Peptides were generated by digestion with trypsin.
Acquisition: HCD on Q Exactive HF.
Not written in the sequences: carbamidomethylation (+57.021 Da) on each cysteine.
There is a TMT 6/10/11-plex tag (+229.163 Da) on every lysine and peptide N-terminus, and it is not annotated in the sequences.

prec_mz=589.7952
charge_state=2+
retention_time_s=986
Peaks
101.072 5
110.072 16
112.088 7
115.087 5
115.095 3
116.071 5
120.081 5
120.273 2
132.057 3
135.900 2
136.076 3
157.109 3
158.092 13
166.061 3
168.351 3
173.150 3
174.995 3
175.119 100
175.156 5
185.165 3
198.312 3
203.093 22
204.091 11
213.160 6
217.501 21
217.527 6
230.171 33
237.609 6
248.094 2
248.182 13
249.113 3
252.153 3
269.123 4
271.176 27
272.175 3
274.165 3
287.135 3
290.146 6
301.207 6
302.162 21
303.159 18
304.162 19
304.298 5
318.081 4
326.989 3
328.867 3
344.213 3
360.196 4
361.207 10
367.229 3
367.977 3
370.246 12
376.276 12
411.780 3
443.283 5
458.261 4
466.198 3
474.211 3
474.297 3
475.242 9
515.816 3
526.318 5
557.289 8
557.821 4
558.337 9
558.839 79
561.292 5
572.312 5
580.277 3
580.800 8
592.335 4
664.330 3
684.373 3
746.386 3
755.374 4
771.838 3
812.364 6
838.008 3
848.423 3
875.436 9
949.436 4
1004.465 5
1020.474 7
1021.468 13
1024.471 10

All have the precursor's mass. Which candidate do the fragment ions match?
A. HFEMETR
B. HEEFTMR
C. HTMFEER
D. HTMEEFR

The peptide is HTMFEER (C). In terms of matched b and y ions, the counts are 4 for A, 4 for B, 8 for C and 5 for D.

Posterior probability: 0.95
Annotated peaks:
imm(H): 110.07
imm(R-NH3): 112.09
imm(F): 120.08
y1-H2O: 157.11
y1-NH3: 158.09
y1: 175.12
tag ion: 230.17
y2-NH3: 287.14
y2: 304.16
b1: 367.23
y4: 580.28
b4: 746.39
y6: 812.36
b5: 875.44
b6: 1004.47